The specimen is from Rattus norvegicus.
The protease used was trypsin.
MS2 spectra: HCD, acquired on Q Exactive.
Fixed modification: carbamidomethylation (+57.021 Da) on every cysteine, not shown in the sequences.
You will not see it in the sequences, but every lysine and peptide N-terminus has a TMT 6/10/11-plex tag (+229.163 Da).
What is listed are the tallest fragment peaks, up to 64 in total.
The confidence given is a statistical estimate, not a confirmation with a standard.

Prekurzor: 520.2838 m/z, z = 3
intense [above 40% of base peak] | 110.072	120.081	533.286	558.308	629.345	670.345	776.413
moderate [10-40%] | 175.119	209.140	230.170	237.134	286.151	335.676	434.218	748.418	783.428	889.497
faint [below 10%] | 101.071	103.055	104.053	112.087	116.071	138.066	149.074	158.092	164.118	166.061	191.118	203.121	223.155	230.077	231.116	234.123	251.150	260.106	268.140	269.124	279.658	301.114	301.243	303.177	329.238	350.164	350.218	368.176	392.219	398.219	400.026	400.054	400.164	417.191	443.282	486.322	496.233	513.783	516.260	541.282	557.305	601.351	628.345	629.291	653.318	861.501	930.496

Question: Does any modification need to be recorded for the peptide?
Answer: No, none.

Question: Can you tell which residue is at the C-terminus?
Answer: Arginine (R).

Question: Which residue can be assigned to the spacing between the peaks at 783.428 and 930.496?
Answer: The gap amounts to 147.068; the matching residue is phenylalanine (F) at residue mass 147.068.

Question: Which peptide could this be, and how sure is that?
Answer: VNDAFLHVMQR
Conf.: 99%

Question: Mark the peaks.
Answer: 101.07 (imm(Q)), 104.05 (imm(M)), 110.07 (imm(H)), 112.09 (imm(R-NH3)), 120.08 (imm(F)), 158.09 (y(1)-NH3), 175.12 (y(1)), 203.12 (int VM-CO), 209.14 (int HV-CO), 223.16 (int LH-CO), 230.08 (int ND), 230.17 (tag ion), 231.12 (int VM), 237.13 (int HV), 251.15 (int LH), 260.11 (int MQ), 286.15 (y(2)-NH3), 301.11 (int NDA), 301.24 (a(1)), 303.18 (y(2)), 329.24 (b(1)), 335.68 (y(5)++), 350.22 (int LHV), 368.18 (int HVM), 392.22 (y(6)++), 398.22 (int FLH), 417.19 (y(3)-NH3), 434.22 (y(3)), 443.28 (b(2)), 496.23 (int HVMQ), 513.78 (b(7)++), 516.26 (y(4)-NH3), 533.29 (y(4)), 541.28 (b(3)-NH3), 558.31 (b(3)), 601.35 (a(4)), 629.35 (b(4)), 653.32 (y(5)-NH3), 670.35 (y(5)), 748.42 (a(5)), 776.41 (b(5)), 783.43 (y(6)), 861.50 (a(6)), 889.50 (b(6)), 930.50 (y(7))

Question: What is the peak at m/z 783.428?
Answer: At m/z 783.428 the ion is y(6), which denotes the last 6 residues (LHVMQR), charge 1+.

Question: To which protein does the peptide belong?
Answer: Quinone oxidoreductase-like protein 2 (B0BNC9), residues 329 to 339; it is shared, with other genes numbering 1.

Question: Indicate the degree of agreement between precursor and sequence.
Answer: Error +0.4 ppm vs. calculated m/z 520.2836.

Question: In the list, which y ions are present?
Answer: y1, y2, y3, y4, y5, y6 and y7.